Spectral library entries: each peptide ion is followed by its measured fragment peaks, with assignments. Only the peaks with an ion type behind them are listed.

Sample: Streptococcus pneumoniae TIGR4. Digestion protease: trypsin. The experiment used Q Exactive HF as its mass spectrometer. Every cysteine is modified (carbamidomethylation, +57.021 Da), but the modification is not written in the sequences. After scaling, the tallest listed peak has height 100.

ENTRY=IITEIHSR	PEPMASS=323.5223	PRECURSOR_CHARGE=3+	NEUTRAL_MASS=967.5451
86.097 = 100% imm(L/I)
110.072 = 10% imm(H)
175.119 = 22% y1
199.179 = 9% a2
256.647 = 8% y4++
262.150 = 14% y2
399.213 = 26% y3
512.290 = 19% y4
641.345 = 11% y5
ID confidence: 99%

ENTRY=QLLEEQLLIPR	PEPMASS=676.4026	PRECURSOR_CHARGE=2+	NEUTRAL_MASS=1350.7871
101.071 = 30% a1
102.056 = 18% imm(E)
175.118 = 43% y1
214.155 = 80% a2
224.137 = 44% b2-H2O
242.151 = 40% b2
243.132 = 24% internal-LE
255.146 = 22% y2-NH3
259.092 = 16% internal-EE
272.171 = 100% y2
338.208 = 25% b3-NH3
355.234 = 13% b3
372.177 = 13% internal-LEE
466.262 = 12% b4-H2O
498.335 = 37% y4
611.425 = 28% y5
667.393 = 26% precursor-H2O++
739.492 = 42% y6
868.529 = 56% y7
997.564 = 51% y8
1110.644 = 55% y9
ID confidence: 99%